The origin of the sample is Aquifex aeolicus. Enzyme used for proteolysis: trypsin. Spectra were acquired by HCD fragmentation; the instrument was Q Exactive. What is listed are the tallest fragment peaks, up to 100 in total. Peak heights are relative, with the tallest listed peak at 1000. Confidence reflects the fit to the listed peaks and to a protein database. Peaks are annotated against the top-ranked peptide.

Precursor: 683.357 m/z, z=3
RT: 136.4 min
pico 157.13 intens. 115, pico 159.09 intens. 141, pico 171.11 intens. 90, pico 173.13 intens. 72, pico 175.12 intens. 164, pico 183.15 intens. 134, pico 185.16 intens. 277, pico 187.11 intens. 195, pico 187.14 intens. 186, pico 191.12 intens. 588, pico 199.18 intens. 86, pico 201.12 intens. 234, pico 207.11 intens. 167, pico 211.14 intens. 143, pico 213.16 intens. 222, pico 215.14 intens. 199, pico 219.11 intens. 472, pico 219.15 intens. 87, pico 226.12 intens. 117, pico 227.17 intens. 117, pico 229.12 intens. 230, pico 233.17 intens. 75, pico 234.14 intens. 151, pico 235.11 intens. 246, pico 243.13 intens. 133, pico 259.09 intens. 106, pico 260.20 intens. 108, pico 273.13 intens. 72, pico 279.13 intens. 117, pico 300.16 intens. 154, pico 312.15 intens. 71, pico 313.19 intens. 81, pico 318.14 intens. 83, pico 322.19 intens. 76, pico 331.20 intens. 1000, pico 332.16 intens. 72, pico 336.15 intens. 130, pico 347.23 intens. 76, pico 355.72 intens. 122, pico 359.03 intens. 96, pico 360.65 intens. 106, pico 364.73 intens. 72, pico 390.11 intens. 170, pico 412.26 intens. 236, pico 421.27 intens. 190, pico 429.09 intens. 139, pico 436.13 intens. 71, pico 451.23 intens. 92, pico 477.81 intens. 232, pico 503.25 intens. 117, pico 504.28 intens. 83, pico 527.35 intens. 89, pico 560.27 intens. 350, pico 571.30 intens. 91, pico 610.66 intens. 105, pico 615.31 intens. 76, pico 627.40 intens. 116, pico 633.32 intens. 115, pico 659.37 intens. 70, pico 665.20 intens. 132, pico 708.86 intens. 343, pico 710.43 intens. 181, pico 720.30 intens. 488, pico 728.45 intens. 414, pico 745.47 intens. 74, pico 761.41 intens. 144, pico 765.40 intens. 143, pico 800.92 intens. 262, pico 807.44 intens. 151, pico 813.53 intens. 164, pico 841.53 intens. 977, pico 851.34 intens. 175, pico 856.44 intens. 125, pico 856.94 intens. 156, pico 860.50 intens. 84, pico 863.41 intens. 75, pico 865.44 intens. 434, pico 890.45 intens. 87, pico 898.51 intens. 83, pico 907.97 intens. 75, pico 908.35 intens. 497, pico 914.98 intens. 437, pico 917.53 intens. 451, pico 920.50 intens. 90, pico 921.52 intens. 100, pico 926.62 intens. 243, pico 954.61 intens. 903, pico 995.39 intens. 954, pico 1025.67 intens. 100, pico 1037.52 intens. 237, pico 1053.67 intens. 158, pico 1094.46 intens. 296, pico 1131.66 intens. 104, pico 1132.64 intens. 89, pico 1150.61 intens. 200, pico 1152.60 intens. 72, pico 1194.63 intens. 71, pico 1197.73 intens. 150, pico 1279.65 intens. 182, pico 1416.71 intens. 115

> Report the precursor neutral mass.
Taking the proton mass 1.00728 off the m/z and then multiplying by 3 gives 2047.049 Da.

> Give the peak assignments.
175.12: b3-H2O^2+
183.15: internal PL-CO
185.16: internal LV-CO
187.11: internal VS
187.14: internal TL-CO
199.18: internal LL-CO
211.14: internal PL
213.16: internal LV
215.14: internal TL
227.17: internal LL
234.14: y2
313.19: y3-H2O
331.20: y3
355.72: b6-H2O^2+
360.65: y7^2+
364.73: b6^2+
390.11: internal C[Carbamidomethyl]GGD
412.26: b7-H2O^2+
421.27: b7^2+
436.13: internal SGMC[Carbamidomethyl]
477.81: b8^2+
503.25: y5
527.35: b9^2+
560.27: y6
627.40: b5
710.43: b6-H2O
720.30: y7
728.45: b6
813.53: a7
841.53: b7
851.34: y8
907.97: b17^2+
908.35: y9
926.62: a8
954.61: b8
995.39: y10
1053.67: b9
1094.46: y11
1197.73: b11

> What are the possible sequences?
LRPLFTLLVSGMC[Carbamidomethyl]GGDPSK (near certain)

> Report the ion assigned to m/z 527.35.
mz=527.35; ion=b9^2+; description=the first 9 residues (LRPLFTLLV), charge 2+

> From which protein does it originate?
Octoprenyl-diphosphate synthase (ispB, O67044), residues 37 to 55.